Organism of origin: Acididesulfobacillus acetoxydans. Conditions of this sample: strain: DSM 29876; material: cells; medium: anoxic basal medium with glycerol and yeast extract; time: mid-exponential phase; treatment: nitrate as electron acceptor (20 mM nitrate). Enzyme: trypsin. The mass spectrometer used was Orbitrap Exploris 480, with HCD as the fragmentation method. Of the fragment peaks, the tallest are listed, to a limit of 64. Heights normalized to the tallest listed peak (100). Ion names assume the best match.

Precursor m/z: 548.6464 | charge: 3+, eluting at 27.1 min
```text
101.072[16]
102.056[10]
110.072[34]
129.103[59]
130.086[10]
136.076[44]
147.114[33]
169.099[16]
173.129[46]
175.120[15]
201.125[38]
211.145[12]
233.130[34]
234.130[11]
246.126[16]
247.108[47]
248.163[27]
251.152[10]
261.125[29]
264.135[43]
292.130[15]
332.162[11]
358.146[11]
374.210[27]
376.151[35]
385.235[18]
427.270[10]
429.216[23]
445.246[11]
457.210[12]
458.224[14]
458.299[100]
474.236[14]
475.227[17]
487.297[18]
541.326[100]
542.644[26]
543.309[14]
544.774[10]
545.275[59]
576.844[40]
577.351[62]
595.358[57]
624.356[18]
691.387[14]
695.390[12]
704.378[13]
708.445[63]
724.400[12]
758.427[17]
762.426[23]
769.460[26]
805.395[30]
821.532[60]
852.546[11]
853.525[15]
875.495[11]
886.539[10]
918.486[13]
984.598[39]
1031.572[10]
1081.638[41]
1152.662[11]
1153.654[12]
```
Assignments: {"147.114": "y1", "248.163": "y2", "458.299": "y4", "595.358": "y5", "708.445": "y6", "821.532": "y7", "984.598": "y8", "1081.638": "y9", "541.326": "y9^2+", "1152.662": "y10", "576.844": "y10^2+", "758.427": "y13^2+", "292.130": "b2", "129.103": "y1-H2O", "130.086": "y1-NH3", "577.351": "y5-H2O", "376.151": "b3-NH3", "474.236": "b4-H2O", "475.227": "b4-NH3", "545.275": "b5-H2O", "805.395": "b7-H2O", "918.486": "b8-H2O", "1031.572": "b9-H2O", "101.072": "a1", "264.135": "a2", "542.644": "precursor-H2O^3+", "169.099": "int. AP", "173.129": "int. TV-CO", "201.125": "int. TV", "211.145": "int. PL", "233.130": "int. PY-CO", "251.152": "int. IH", "261.125": "int. PY", "332.162": "int. APY", "374.210": "int. PYL", "445.246": "int. APYL", "487.297": "int. PYLI", "624.356": "int. PYLIH", "110.072": "imm H", "136.076": "imm Y"}
Match: QYTVAPYLIHPLTK
Assignment confidence: 99%
Other contenders: n/a
Mods: none
Chemical formula: C79H122N18O20
Calculated mass: 1642.9083 Da
Error: +5.5 ppm
Bonds covered: 11 of 13
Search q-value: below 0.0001
Organism: Acididesulfobacillus acetoxydans
Neutral mass: 1642.917 Da
Stretches of unproven order: T3-V4, P11-L12